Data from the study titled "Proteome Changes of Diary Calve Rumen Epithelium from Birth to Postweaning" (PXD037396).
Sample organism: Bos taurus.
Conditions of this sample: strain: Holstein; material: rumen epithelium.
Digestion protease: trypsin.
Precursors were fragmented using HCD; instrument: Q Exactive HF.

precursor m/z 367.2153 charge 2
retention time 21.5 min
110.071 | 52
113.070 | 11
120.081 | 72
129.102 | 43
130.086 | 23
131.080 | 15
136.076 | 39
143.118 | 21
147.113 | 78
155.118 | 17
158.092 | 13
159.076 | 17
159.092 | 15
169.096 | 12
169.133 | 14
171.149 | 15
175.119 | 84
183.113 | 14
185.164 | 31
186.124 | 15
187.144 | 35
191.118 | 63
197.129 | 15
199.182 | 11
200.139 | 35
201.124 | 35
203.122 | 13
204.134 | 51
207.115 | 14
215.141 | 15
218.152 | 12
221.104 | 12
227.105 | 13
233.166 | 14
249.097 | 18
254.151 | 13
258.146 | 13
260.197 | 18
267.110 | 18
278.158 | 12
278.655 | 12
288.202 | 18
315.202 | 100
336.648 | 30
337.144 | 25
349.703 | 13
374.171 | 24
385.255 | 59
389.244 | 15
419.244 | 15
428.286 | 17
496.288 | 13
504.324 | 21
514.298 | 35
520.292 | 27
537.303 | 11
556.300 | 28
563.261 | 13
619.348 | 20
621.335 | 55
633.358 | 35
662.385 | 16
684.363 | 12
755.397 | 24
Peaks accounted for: 147.113 = y1+, 218.152 = y2+, 315.202 = y3+, 428.286 = y4+, 662.385 = y6+, 159.076 = b2+, 129.102 = y1-H2O+, 130.086 = y1-NH3+, 200.139 = y2-H2O+, 201.124 = y2-NH3+, 131.080 = a2+, 120.081 = immonium F
Proposed sequence: ASFLPAK
Posterior probability: 0.99
Formula: C35H56N8O9 | Precursor error: -1.3 ppm | Share of listed intensity explained: 28% | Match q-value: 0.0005 | Source protein: ATP-dependent RNA helicase (DDX31, A0AAA9RRF7) | Position in protein: 56-62 | Species: Bos taurus | Neutral mass: 732.416 Da